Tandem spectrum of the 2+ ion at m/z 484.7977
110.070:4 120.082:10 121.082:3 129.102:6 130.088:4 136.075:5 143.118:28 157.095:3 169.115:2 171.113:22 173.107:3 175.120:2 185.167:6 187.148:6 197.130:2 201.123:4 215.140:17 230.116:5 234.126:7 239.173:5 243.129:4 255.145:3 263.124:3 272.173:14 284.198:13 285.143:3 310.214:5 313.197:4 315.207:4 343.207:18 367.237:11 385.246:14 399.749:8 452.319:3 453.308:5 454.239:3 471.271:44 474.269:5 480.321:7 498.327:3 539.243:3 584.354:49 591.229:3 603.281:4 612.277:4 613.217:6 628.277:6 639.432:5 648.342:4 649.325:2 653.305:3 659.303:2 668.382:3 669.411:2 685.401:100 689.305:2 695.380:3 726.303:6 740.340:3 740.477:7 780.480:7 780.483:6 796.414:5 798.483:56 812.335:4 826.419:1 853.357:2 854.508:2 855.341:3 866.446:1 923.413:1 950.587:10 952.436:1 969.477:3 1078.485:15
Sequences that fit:
- GLLTLQAPR [99%]
Modifications: none
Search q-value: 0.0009
Precursor neutral mass: 967.581 Da
What each peak is:
175.12  y1
272.17  y2
343.21  y3
471.27  y4
584.35  y5
685.40  y6
798.48  y7
399.75  y7(2+)
171.11  b2
284.20  b3
385.25  b4
498.33  b5
255.15  y2-17
454.24  y4-17
780.48  y7-18
367.24  b4-18
480.32  b5-18
143.12  a2
197.13  internal-LT-18
215.14  internal-LT

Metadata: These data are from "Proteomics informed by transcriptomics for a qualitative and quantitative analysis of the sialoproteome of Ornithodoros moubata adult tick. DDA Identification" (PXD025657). The origin of the sample is Ornithodoros moubata. Recorded for this sample: material: saliva; time: adult. The sample was digested using trypsin. Run on TripleTOF 6600.